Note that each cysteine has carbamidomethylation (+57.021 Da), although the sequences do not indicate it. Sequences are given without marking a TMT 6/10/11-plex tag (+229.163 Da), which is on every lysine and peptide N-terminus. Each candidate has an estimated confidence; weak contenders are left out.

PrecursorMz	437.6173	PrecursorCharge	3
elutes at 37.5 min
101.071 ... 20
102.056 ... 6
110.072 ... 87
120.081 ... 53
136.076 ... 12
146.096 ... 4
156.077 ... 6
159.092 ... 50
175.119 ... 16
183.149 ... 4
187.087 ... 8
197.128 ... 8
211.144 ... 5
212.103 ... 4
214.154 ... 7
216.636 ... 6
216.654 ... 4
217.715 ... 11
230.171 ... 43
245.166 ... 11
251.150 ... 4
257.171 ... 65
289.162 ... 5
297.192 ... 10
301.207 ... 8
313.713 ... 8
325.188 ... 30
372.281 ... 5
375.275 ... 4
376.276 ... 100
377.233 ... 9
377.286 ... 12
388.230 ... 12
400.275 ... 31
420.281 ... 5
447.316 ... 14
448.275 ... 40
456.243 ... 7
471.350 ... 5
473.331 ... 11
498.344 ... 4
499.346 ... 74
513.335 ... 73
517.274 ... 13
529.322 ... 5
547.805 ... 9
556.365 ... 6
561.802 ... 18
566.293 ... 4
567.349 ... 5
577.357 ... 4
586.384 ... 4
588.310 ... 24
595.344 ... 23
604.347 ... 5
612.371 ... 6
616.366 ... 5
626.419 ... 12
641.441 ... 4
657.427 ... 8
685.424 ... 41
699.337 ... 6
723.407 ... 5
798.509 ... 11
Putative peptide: AVVWLHK (prob. 99%)
Molecular formula: C58[13C]8H105N13[15N]2O12 | Monoisotopic mass: 1309.8276 Da | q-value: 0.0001 | Protein match: von Willebrand factor A domain-containing protein 5A (Vwa5al1, D4A1U8) | Species: Rattus norvegicus | Observed mass: 1309.830 Da
Matched peaks: [(376.276, "y1"), (513.335, "y2"), (257.171, "y2^2"), (626.419, "y3"), (313.713, "y3^2"), (301.207, "b1"), (400.275, "b2"), (499.346, "b3"), (685.424, "b4"), (798.509, "b5"), (372.281, "a2"), (471.350, "a3"), (657.427, "a4"), (251.150, "int(LH)"), (110.072, "immonium H"), (159.092, "immonium W"), (230.171, "whole tag")]
Probable co-eluting peptide: FAFQAEVNR, charge 3, m/z 437.57; its peaks: y1 175.119, y2 289.162, y3 388.230, b2 448.275, y4 517.274, y5 588.310, b3 595.344, b4 723.407

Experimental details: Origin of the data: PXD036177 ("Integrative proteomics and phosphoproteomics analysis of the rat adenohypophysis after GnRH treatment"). The biological material was derived from Rattus norvegicus. Sample conditions: material: adenohypophysis; multiplexed conditions: negative control and GnRH (gonadorelin) treated. Digestion of the proteins employed trypsin. The fragmentation method was HCD, and the measurements were made on Q Exactive HF.